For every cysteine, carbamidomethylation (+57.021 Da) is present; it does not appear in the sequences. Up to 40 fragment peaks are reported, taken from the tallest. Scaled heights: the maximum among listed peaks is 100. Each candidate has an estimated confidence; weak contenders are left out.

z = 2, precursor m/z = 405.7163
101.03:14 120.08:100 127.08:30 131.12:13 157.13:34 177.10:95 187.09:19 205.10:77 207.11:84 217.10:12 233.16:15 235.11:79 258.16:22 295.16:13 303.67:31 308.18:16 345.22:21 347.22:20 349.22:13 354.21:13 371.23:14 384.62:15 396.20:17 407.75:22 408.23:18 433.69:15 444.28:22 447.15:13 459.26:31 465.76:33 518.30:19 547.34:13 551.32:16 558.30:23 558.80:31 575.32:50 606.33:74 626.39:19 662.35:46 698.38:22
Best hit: GFFNGLR
Probability: 0.75
Precursor neutral mass: 809.418 Da
Fragment assignments:
F immonium 120.08
a2 177.10
b2-H2O 187.09
b2 205.10
y5-NH3²⁺ 295.16
y5²⁺ 303.67
y3 345.22
y4 459.26
y5 606.33

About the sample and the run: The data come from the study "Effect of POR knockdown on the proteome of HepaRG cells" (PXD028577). The material is from Homo sapiens. Conditions of this sample: strain: HepaRG; material: differentiated HepaRG cells; genotype: vector control. enzyme=trypsin. Measured on 6550 iFunnel Q-TOF LC/MS.